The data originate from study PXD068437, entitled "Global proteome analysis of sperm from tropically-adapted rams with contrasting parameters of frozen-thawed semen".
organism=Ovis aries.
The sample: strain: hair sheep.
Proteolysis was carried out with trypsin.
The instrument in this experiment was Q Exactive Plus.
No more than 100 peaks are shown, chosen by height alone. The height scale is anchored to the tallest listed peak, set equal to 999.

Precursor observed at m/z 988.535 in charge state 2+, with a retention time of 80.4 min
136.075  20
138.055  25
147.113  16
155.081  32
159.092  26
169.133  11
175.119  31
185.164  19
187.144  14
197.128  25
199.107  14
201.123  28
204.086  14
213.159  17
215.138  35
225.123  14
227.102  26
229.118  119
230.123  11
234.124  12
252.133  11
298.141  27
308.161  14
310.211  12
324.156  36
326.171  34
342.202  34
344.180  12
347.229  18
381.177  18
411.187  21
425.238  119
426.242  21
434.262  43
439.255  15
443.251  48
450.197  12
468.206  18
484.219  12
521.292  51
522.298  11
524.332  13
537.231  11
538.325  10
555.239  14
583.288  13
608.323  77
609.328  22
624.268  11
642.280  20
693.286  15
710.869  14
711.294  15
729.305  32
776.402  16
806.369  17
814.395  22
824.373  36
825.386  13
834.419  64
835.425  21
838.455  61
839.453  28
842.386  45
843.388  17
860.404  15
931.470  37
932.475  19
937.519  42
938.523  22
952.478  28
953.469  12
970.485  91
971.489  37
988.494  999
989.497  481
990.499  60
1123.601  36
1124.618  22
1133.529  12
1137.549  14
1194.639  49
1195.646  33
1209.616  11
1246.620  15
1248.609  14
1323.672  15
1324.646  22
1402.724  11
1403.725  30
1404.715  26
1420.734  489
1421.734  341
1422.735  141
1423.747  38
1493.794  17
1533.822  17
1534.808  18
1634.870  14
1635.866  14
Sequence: VELTIPEAWVGQEVHLR
Conf.: confident, 99%
Alternative assignments: none close
Calculated mass: 1975.0527 Da
Share of listed intensity explained: 41%
Precursor neutral mass: 1975.055 Da
Fragment assignments: immonium W at 159.09; y1+ at 175.12; LT-CO internal at 187.14; LT-H2O internal at 197.13; PE-CO internal at 199.11; a2+ at 201.12; LT internal at 215.14; PE internal at 227.10; b2+ at 229.12; b2+ isotope at 230.12; PEA internal at 298.14; ELT-H2O internal at 326.17; b3+ at 342.20; ELT internal at 344.18; b4-H2O+ at 425.24; b4-H2O+ isotope at 426.24; b4+ at 443.25; PEAW internal at 484.22; y4+ at 524.33; b5-H2O+ at 538.33; PEAWV internal at 583.29; y12++ at 710.87; y7+ at 838.46; y7+ isotope at 839.45; y8+ at 937.52; y8+ isotope at 938.52; y9+ at 1123.60; y10+ at 1194.64; y10+ isotope at 1195.65; y12-H2O+ at 1402.72; y12+ at 1420.73; y12+ isotope at 1421.73; y12+ 2nd isotope at 1422.74; y12+ 3rd isotope at 1423.75; y13+ at 1533.82; y14+ at 1634.87; y14+ isotope at 1635.87